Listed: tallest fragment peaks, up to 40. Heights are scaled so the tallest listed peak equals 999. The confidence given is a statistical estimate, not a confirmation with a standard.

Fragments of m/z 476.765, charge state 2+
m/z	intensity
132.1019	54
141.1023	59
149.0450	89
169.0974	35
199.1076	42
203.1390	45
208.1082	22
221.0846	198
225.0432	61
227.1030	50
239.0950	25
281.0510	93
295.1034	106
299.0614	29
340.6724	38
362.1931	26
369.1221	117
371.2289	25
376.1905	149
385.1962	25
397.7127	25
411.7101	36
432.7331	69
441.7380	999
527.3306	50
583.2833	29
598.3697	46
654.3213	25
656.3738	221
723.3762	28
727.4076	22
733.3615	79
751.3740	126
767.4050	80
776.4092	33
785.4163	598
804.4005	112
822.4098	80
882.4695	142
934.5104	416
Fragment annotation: 169.0974 (b2 +AP), 583.2833 (b5 +EER), 340.6724 (b6++ +P), 751.3740 (b7 +A), 376.1905 (b7++), 822.4098 (b8 +A), 411.7101 (b8++), 767.4050 (y7-NH3), 432.7331 (y8-NH3++), 733.3615 (b7-H2O), 804.4005 (b8-H2O), 141.1023 (a2), 723.3762 (a7)
Proposed peptide: APEERPAAL-[Amidated] [near certain, 98%]
Mods: amidation on the C-terminus
Chemical formula: C41H69N13O13
Monoisotopic mass: 951.5138 Da
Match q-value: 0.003
Protein: Solute carrier family 67 member A1 (SLC67A1, Q96BI1)
Protein positions: 145-153
Species: Homo sapiens
Stretches of unproven order: A1-P2, E3-R5

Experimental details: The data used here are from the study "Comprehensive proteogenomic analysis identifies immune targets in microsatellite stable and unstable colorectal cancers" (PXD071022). The sample originates from Homo sapiens. Recorded for this sample: material: primary tumor tissue (rectum); clinical group: rectum adenocarcinoma; extract: HLA class I peptides (W6/32 immunoprecipitation). Prep note: protease digestion skipped. Instrument = Orbitrap Ascend.